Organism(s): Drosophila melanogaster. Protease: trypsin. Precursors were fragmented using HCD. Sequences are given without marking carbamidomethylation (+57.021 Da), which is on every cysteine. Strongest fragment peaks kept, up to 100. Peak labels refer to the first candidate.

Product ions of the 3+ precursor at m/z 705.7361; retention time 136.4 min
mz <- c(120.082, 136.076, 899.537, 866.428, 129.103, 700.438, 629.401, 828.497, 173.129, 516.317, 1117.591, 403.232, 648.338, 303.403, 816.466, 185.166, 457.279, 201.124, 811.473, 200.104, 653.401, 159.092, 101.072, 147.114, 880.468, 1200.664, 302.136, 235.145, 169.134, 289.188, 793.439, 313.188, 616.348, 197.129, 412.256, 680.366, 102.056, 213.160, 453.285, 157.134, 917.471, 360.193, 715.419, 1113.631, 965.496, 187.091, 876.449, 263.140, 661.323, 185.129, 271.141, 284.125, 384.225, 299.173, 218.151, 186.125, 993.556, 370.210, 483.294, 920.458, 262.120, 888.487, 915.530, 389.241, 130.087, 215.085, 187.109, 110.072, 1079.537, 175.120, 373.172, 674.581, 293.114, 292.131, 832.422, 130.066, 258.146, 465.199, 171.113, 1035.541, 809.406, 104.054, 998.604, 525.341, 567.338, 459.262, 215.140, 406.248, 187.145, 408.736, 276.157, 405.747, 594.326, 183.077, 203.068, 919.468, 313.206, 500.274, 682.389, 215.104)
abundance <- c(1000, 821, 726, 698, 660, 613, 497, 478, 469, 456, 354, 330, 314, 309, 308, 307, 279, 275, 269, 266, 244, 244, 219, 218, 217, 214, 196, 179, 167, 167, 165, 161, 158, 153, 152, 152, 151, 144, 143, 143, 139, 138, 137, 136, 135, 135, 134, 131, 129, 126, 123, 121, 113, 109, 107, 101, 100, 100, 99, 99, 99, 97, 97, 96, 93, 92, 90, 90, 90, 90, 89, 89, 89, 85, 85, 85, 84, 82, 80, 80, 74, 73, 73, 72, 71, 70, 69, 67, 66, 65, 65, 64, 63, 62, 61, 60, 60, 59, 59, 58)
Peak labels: 147.114 is y1 | 218.151 is y2 | 289.188 is y3 | 403.232 is y4 | 516.317 is y5 | 629.401 is y6 | 700.438 is y7 | 828.497 is y8 | 899.537 is y9 | 998.604 is y10 | 1113.631 is y11 | 1200.664 is y12 | 201.124 is b2 | 457.279 is b4 | 653.401 is b6 | 816.466 is b7 | 408.736 is b7(2+) | 915.530 is b8 | 1117.591 is b10 | 129.103 is y1-H2O | 130.087 is y1-NH3 | 811.473 is y8-NH3 | 173.129 is a2 | 271.141 is int AQA | 284.125 is int VSD-H2O | 299.173 is int VAQ | 302.136 is int VSD | 313.188 is int QAI | 360.193 is int PVY | 370.210 is int VAQA | 373.172 is int SDVA | 384.225 is int AQAI | 412.256 is int AIIN | 453.285 is int VKQP | 459.262 is int PVYV | 465.199 is int YVSD | 661.323 is int PVYVSD | 101.072 is imm(Q) | 136.076 is imm(Y)
Ranking:
1. TVKQPVYVSDVAQAIINAAK, probability 0.99
PTMs: none
Molecular formula: C95H159N25O29
Matched intensity: 53%
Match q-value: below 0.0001
Residues the ladder does not order: T1-V2, K3-Q4, P5-V6